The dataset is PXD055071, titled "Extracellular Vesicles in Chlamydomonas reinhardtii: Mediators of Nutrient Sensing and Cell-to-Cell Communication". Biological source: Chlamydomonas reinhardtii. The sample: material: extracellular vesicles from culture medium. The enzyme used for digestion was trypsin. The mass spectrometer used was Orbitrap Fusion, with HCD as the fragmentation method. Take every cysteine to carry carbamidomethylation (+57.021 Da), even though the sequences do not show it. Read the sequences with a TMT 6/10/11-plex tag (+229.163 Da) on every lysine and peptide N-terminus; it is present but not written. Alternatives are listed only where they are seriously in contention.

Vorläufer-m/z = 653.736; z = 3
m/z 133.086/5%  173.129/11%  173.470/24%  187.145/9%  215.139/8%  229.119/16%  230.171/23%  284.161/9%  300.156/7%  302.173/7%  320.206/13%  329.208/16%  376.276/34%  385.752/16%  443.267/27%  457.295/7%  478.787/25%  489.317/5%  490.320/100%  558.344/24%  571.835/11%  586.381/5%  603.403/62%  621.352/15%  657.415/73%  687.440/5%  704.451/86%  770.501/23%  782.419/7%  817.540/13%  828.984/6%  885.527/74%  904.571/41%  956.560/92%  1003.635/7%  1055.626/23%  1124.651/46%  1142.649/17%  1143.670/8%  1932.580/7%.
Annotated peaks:
376.276 y1 +K
490.320 y2 +N
603.403 y3 +L
704.451 y4 +T
817.540 y5 +I
904.571 y6 +S
1003.635 y7 +V
457.295 b2 +VQ
558.344 b3 +T
657.415 b4 +V
770.501 b5 +L
885.527 b6 +D
956.560 b7 +A
1055.626 b8 +V
1142.649 b9 +S
586.381 y3-NH3
1124.651 b9-H2O
187.145 int. IT-CO
215.139 int. IT
229.119 int. LD
284.161 int. SIT-H2O
300.156 int. LDA
302.173 int. SIT
230.171 whole tag
ID: VQTVLDAVSITLNK
Conf.: secure, 99%
Lower-ranked matches: nothing close
Mods: only the fixed ones; Bonds covered: 12 of 13; Organism: Chlamydomonas reinhardtii; Precursor neutral mass: 1958.186 Da; Order not fixed by the main ion series: V1-Q2